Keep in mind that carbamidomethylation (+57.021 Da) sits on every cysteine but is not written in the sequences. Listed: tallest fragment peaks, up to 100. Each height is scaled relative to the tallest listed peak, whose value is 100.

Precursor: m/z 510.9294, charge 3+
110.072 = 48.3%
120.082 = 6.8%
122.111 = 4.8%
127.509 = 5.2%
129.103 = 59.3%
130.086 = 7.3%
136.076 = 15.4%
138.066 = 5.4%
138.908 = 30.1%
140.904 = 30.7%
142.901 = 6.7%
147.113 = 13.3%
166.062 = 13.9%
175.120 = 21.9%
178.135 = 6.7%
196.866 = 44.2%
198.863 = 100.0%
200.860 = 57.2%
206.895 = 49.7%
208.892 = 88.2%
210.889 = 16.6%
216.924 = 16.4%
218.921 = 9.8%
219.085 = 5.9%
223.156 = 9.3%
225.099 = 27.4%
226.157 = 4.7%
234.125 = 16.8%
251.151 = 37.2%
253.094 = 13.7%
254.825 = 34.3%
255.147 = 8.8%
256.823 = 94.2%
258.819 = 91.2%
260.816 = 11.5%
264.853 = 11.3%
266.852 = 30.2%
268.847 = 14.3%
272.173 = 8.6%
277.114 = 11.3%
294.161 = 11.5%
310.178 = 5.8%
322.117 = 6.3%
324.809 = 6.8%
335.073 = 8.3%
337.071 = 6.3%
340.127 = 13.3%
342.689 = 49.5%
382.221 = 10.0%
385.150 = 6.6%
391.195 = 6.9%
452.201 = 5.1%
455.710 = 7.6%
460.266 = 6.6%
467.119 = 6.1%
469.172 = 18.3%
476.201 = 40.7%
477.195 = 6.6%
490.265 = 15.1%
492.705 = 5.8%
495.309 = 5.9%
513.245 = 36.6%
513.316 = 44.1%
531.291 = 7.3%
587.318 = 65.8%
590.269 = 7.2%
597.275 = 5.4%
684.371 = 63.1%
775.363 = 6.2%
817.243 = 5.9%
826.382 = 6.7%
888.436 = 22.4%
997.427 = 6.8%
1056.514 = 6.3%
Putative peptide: LHSHDEKPPVSER
Estimated probability: 0.99
Modified residues: none
Formula: C65H103N21O22
Calculated monoisotopic mass: 1529.7587 Da
Precursor mass error: +5.0 ppm
Share of listed intensity explained: 23%
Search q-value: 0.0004
Protein: Dolichyl-phosphate-mannose--protein mannosyltransferase 1 (PMT1, O74189)
Order not shown by the fragments: L1-H2, S3-D5, E6-K7, S11-E12
What each peak is: 175.120: y1+ | 391.195: y3+ | 490.265: y4+ | 587.318: y5+ | 294.161: y5++ | 684.371: y6+ | 342.689: y6++ | 251.151: b2+ | 590.269: b5+ | 223.156: a2+ | 322.117: int(SHD-H2O) | 340.127: int(SHD) | 469.172: int(SHDE) | 110.072: immonium H

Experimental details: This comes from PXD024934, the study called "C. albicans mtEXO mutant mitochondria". The sample was sourced from Candida albicans. The sample: material: isolated mitochondria; extract: FASP trypsin digest. The sample was digested using trypsin. The mass spectrometer used was LTQ Orbitrap Elite, with HCD as the fragmentation method.